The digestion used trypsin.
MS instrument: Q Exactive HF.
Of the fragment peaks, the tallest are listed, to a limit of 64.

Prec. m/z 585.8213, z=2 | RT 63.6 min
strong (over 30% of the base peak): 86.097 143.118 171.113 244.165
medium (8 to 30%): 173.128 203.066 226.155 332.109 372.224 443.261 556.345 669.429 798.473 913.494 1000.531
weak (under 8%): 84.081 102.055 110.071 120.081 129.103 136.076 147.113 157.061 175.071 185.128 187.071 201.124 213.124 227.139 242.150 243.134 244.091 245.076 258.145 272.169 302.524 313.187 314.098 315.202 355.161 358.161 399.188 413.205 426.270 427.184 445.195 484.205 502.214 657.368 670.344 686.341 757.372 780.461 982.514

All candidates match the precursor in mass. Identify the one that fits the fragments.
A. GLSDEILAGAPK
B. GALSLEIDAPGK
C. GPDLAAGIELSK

A - GLSDEILAGAPK.

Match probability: 99%
Peaks accounted for: 84.081 (Imm-K-NH3) | 86.097 (Imm-L/I) | 102.055 (Imm-E) | 129.103 (y1-H2O) | 143.118 (a2) | 147.113 (y1) | 171.113 (b2) | 173.128 (internal LS-CO) | 175.071 (internal SD-CO) | 185.128 (internal LA) | 201.124 (internal LS) | 203.066 (internal SD) | 226.155 (y2-H2O) | 227.139 (y2-NH3) | 242.150 (internal LAG) | 243.134 (internal EI) | 244.165 (y2) | 245.076 (internal DE) | 258.145 (b3) | 313.187 (internal LAGA) | 314.098 (internal SDE-H2O) | 315.202 (y3) | 332.109 (internal SDE) | 355.161 (b4-H2O) | 358.161 (internal DEI) | 372.224 (y4) | 443.261 (y5) | 445.195 (internal LSDE) | 484.205 (b5-H2O) | 502.214 (b5) | 556.345 (y6) | 669.429 (y7) | 780.461 (y8-H2O) | 798.473 (y8) | 913.494 (y9) | 982.514 (y10-H2O) | 1000.531 (y10)